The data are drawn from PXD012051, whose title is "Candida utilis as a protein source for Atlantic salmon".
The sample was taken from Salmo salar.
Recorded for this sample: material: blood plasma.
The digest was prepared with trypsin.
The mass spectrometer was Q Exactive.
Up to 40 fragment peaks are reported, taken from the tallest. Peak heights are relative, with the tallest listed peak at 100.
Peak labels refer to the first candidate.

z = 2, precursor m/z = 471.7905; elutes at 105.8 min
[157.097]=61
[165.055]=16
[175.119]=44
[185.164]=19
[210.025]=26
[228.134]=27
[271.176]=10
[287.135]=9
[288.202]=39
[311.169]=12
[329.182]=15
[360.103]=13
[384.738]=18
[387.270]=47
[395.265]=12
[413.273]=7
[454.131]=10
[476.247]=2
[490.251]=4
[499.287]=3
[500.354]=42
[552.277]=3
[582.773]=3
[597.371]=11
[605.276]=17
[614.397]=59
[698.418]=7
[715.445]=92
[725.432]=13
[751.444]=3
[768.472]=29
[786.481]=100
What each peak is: 175.119 = y(1), 288.202 = y(2), 387.270 = y(3), 500.354 = y(4), 614.397 = y(5), 715.445 = y(6), 786.481 = y(7), 157.097 = b(1), 228.134 = b(2), 329.182 = b(3), 271.176 = y(2)-NH3, 597.371 = y(5)-NH3, 698.418 = y(6)-NH3, 384.738 = y(7)-H2O++, 311.169 = b(3)-H2O, 287.135 = internal ATN
ID: (+43.01)-LATNLVIR
Probability: 45%
Also possible: (+43.01)-LATNLVLR - 45%
I/L variants: identical fragment masses.